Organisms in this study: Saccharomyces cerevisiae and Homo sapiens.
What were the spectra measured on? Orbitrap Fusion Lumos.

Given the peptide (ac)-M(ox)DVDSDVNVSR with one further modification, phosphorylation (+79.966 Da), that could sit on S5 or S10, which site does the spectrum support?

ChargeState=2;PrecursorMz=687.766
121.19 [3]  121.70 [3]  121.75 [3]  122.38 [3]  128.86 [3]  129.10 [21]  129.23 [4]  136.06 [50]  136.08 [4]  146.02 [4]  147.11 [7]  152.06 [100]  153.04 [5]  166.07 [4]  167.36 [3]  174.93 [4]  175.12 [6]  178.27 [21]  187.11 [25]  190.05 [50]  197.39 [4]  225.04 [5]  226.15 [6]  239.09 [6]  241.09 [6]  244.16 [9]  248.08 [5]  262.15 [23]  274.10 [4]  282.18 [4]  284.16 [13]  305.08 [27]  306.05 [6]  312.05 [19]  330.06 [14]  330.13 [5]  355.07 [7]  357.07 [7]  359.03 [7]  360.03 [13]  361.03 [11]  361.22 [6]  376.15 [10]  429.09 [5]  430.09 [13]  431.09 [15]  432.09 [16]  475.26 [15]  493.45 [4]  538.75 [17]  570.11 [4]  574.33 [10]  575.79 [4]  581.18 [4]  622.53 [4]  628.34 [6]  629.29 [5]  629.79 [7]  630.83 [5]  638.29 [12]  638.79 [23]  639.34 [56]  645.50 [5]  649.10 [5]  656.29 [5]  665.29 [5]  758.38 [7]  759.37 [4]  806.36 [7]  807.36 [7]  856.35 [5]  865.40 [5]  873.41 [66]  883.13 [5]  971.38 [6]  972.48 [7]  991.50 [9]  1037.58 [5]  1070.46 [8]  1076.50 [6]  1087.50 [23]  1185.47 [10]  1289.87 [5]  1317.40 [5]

Site assignment: S5 ((ac)-M(ox)DVDS(ph)DVNVSR). Putting the modification on S5 matches y2 at 262.15, y4 at 475.26 and y5 at 574.33; putting it on S10 does not.

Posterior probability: 99%
Explained peaks: y1 175.12 | y2 262.15 | y3 361.22 | y4 475.26 | y5 574.33 | y7 856.35 | y8 971.38 | y10 1185.47 | b1 190.05 | b2 305.08 | y7-H3PO4 758.38 | y8-H3PO4 873.41 | y9-H3PO4 972.48 | y10-H3PO4 1087.50 | a3 376.15 | internal DVD 330.13 | y7-H3PO4 M+1 759.37